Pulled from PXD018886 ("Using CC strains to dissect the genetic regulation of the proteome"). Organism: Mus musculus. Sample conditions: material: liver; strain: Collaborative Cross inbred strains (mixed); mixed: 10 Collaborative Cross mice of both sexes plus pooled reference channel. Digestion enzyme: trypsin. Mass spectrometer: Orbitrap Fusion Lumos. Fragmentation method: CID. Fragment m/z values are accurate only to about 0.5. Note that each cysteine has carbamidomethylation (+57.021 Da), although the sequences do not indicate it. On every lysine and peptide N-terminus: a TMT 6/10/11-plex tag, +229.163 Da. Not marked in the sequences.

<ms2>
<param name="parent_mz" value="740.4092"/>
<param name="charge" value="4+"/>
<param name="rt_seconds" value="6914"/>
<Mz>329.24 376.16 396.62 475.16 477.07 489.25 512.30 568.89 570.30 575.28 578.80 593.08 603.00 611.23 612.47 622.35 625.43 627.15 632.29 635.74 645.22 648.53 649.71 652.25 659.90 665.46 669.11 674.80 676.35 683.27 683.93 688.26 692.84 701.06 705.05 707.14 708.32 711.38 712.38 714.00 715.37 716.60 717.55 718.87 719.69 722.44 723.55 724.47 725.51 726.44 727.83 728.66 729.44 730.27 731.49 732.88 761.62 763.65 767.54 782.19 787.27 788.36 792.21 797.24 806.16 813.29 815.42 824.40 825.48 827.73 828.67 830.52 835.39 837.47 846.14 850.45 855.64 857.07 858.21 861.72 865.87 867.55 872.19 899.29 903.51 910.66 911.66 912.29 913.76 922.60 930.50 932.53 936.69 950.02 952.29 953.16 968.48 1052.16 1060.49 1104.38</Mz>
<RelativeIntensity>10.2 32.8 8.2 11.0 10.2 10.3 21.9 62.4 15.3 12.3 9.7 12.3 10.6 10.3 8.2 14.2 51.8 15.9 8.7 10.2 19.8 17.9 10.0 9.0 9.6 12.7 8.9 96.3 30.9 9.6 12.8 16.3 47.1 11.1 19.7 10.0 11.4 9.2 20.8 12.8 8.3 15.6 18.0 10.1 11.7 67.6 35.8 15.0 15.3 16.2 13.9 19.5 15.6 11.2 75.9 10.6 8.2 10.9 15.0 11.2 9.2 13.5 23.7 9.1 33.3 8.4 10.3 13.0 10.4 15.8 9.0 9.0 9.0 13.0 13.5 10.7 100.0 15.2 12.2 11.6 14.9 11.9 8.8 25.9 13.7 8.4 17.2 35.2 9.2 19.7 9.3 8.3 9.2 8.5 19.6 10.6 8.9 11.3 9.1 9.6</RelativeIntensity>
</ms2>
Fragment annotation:
y5 475.16
y7 683.27
y14++ 692.84
y16++ 806.16
y18++ 912.29
b9++ 568.89
b10++ 625.43
b11++ 674.80
b12++ 731.49
b16++ 930.50
y17++ or y9 855.64
Hits:
  EHGGSIVNIIVLLNNGFPTAAHTGAAR (prob. 0.99)
Modifications: only the fixed ones
Elemental formula: C128[13C]4H213N38[15N]O38
Calculated mass: 2957.6038 Da
Matched intensity: 30%
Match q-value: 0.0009
Protein: Peroxisomal trans-2-enoyl-CoA reductase (Pecr, Q99MZ7)
Protein positions: 149-175
Species: Mus musculus
Precursor neutral mass: 2957.608 Da
Stretches of unproven order: E1-I9, N14-G16, F17-A20, A21-H22, T23-R27